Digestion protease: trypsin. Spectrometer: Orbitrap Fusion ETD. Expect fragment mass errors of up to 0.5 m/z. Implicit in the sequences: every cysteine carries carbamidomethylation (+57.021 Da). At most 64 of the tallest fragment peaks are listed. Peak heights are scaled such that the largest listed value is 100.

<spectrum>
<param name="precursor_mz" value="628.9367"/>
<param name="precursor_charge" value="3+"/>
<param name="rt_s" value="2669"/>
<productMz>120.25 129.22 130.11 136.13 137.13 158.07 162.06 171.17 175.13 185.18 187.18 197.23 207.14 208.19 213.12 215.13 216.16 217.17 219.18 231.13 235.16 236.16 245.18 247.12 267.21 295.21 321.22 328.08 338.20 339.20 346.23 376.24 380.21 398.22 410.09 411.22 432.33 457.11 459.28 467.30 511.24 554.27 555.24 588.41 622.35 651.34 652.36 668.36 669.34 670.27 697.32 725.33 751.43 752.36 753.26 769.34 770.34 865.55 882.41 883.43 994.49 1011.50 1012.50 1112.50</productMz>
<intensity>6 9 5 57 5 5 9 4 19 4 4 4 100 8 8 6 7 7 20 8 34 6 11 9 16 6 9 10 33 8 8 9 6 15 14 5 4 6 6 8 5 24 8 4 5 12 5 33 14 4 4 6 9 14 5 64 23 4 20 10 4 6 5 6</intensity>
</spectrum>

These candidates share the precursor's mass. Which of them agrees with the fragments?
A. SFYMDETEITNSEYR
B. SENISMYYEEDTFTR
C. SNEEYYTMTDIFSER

Answer: A
Matching b and y ions: 11 for A, 2 for B and 2 for C.

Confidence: near certain, 99%
Peak identities: 207.14 -> a2, 769.34 -> y6, 136.13 -> immonium Y, 235.16 -> b2, 338.20 -> y2, 668.36 -> y5, 554.27 -> y4, 770.34 -> y6 iso1, 882.41 -> y7, 175.13 -> y1, 398.22 -> b3, 752.36 -> y6-NH3, 669.34 -> y5 iso1, 651.34 -> y5-NH3, 883.43 -> y7 iso1, 321.22 -> y2-NH3, 751.43 -> y6-H2O, 555.24 -> y4 iso1, 467.30 -> y3, 1011.50 -> y8, 380.21 -> b3-H2O, 1112.50 -> y9, 158.07 -> y1-NH3, 1012.50 -> y8 iso1, 753.26 -> y6-NH3 iso1, 511.24 -> b4-H2O, 652.36 -> y5-NH3 iso1, 994.49 -> y8-NH3